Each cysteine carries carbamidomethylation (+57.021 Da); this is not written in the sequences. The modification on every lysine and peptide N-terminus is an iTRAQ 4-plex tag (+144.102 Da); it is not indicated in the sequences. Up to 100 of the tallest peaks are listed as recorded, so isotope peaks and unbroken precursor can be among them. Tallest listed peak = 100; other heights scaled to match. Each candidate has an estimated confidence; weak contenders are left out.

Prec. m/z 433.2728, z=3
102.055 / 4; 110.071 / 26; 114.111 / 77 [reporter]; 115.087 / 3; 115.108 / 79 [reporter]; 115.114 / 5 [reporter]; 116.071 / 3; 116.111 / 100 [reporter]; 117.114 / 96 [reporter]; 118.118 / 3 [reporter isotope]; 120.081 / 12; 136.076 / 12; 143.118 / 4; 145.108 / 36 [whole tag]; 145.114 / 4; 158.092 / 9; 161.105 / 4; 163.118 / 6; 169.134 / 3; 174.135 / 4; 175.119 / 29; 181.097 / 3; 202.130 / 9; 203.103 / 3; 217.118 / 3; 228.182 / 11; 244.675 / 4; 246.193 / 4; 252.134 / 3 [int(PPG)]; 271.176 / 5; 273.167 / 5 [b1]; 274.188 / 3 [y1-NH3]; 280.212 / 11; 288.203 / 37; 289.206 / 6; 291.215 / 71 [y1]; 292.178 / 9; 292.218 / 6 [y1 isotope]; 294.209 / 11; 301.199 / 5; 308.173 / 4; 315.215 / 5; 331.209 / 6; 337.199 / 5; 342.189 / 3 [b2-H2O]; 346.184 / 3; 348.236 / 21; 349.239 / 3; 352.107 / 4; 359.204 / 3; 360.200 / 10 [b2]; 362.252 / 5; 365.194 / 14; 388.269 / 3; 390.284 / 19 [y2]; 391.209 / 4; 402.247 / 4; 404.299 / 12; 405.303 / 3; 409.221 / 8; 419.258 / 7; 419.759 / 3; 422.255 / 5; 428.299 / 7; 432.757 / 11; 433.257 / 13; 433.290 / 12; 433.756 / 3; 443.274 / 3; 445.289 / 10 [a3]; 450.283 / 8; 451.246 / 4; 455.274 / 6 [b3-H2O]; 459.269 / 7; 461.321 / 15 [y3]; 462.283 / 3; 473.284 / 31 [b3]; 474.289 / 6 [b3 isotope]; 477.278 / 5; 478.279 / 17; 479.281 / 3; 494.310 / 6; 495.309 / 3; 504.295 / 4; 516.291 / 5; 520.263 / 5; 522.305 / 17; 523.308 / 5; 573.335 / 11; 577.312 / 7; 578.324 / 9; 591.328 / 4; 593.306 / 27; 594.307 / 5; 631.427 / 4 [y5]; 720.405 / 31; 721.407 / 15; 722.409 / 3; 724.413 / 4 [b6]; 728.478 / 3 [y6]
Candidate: QSLPPGLAVK
Conf.: very strong
Modified residues: only the fixed ones; Formula: C54[13C]6H104N14[15N]2O15; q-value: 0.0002; Species: Mus musculus; Order not fixed by the main ion series: none

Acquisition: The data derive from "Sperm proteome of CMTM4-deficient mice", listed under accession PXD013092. Sample organism: Mus musculus. The sample: material: sperm; itraq mix: Cmtm4 knockout and wild type. Protease for the digest: trypsin. The spectra were recorded on Q Exactive.